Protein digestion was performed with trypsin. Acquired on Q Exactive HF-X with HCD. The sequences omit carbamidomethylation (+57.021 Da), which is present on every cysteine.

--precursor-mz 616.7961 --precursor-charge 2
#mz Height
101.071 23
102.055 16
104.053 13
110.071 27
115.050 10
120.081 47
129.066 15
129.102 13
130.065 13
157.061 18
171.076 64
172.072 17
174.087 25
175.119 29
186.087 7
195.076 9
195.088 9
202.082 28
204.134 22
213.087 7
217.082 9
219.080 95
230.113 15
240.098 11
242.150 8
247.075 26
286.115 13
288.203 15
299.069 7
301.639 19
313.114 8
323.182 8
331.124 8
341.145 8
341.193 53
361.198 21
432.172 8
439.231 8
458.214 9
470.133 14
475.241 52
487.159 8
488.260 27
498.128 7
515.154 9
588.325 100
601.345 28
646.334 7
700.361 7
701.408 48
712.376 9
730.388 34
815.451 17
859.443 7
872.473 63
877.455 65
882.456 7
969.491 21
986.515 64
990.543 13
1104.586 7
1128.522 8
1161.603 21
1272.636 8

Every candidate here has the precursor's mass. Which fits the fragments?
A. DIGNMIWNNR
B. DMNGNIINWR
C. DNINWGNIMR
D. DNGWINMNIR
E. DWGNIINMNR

B, which is DMNGNIINWR.

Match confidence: 0.99
What each peak is: 175.12 is y1, 361.20 is y2, 475.24 is y3, 588.33 is y4, 701.41 is y5, 815.45 is y6, 872.47 is y7, 986.52 is y8, 247.08 is b2, 458.21 is y3-NH3, 969.49 is y8-NH3, 515.15 is b5-NH3, 219.08 is a2, 172.07 is NG internal, 286.12 is NGN internal, 104.05 is imm. M